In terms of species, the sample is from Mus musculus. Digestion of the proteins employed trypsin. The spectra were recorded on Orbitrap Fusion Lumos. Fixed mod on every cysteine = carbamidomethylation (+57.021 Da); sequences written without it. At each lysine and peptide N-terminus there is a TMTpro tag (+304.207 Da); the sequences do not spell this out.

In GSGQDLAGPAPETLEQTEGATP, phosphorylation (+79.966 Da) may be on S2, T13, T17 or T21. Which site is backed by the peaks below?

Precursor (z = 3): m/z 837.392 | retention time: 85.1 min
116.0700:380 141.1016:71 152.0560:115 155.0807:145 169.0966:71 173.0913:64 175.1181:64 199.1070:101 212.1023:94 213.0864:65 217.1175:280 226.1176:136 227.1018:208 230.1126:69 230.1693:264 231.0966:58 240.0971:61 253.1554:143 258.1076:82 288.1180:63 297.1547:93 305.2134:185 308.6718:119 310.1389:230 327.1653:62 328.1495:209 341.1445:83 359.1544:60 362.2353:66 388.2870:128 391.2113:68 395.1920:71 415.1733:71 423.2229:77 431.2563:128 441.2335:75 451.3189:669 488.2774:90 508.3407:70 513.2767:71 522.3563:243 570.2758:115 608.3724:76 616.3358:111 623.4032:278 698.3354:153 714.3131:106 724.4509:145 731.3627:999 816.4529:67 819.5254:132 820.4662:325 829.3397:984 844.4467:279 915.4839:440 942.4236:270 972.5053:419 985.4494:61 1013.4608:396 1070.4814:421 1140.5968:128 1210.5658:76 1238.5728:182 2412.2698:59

The modified residue is S2: GS(ph)GQDLAGPAPETLEQTEGATP. The signal assigned to b5 at 829.3397, b7 at 1013.4608 and b8 at 1070.4814 is compatible with S2 and not with T13. The evidence from b5 at 829.3397, b7 at 1013.4608 and b8 at 1070.4814 fits S2 and not T17. It is S2, and not T21, that fits b5 at 829.3397, b7 at 1013.4608 and b8 at 1070.4814.

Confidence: 99%
Assigned peaks: 116.0700 y1; 141.1016 internal PA-28; 155.0807 internal GP; 169.0966 internal PA; 173.0913 internal AT; 199.1070 y2-18; 212.1023 internal QT-18; 213.0864 internal ET-18; 217.1175 y2; 226.1176 internal AGP; 227.1018 internal PE; 230.1126 internal QT; 231.0966 internal ET; 240.0971 internal EQ-18; 258.1076 internal EQ; 288.1180 internal TEG; 297.1547 internal AGPA; 305.2134 cleaved tag; 310.1389 internal PET-18; 327.1653 y4-18; 328.1495 internal PET; 341.1445 internal EQT-18; 359.1544 internal EQT; 362.2353 b1; 395.1920 internal PAPE; 431.2563 b2-98; 441.2335 internal PETL; 488.2774 b3-98; 570.2758 internal PETLE; 616.3358 b4-98; 698.3354 internal PETLEQ; 714.3131 b4; 731.3627 b5-98; 829.3397 b5; 844.4467 b6-98; 915.4839 b7-98; 942.4236 b6; 972.5053 b8-98; 1013.4608 b7; 1070.4814 b8; 1140.5968 b10-98; 1238.5728 b10